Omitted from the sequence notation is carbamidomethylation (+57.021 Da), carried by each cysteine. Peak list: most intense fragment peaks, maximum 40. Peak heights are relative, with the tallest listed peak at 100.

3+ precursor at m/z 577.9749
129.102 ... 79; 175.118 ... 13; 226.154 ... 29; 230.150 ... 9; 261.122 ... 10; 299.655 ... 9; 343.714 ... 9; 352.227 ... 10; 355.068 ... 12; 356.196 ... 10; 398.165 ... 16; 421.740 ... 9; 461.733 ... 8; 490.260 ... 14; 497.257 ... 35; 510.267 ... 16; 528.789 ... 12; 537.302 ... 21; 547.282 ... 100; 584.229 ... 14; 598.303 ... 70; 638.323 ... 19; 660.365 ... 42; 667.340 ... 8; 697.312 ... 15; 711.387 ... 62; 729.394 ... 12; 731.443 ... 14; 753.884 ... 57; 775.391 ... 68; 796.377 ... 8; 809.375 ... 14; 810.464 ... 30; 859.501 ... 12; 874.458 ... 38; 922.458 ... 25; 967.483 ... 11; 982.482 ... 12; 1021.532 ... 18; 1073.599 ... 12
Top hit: PKPGQDGEIVITGQHR
Confidence: 0.90
Other possibilities: none in contention
Error: -2.0 ppm
Neutral mass: 1730.903 Da
Stretches of unproven order: P1-K2, P3-E8, G13-H15
Peaks accounted for: y1 175.12, b2 226.15, y5(2+) 299.66, y6(2+) 356.20, int(PGQD) 398.17, b9(2+) 461.73, y4 497.26, int(PGQDGE) 584.23, y5 598.30, y6 711.39, y14(2+) 753.88, b8 809.38, b9 922.46, b10 1021.53

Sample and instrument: Taxonomy: Homo sapiens. MS/MS fragmentation: HCD.